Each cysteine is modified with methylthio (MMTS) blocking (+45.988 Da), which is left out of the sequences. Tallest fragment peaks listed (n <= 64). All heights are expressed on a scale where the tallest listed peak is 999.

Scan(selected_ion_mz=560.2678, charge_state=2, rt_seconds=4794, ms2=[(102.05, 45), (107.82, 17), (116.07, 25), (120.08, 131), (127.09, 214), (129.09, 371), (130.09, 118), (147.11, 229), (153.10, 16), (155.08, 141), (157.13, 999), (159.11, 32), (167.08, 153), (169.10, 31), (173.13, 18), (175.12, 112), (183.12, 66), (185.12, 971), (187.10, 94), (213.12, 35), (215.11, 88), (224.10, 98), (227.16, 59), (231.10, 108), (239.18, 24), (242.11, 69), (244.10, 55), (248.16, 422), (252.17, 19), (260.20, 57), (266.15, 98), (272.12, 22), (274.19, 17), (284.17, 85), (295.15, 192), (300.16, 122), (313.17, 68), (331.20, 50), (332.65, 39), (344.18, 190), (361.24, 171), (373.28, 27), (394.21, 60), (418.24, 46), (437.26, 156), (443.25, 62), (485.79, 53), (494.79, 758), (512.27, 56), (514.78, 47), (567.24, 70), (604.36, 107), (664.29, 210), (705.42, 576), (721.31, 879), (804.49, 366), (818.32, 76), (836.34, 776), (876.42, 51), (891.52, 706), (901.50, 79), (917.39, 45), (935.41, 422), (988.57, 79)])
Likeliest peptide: ALVDGPCSGVR
Confidence: high
Next best: none in contention
Modified residues: only the fixed ones | Calculated monoisotopic mass: 1118.5212 Da | Error: -0.2 ppm | Backbone bonds with an ion: 8 of 10 | Neutral mass: 1118.521 Da | Order not fixed by the main ion series: A1-L2, S8-G9
Fragment matches:
175.12,y1
272.12,VDG internal
274.19,y2
332.65,y6 2+
418.24,y4
567.24,y5
664.29,y6
721.31,y7
818.32,y8-H2O
836.34,y8
917.39,y9-H2O
935.41,y9

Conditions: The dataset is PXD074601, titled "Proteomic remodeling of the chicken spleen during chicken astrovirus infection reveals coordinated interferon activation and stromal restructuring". Sample source (organism): Gallus gallus. Sample conditions: strain: specific-pathogen-free White Leghorn; material: spleen; time: 4 days post-infection. Digestion was done with trypsin. MS used: Q Exactive.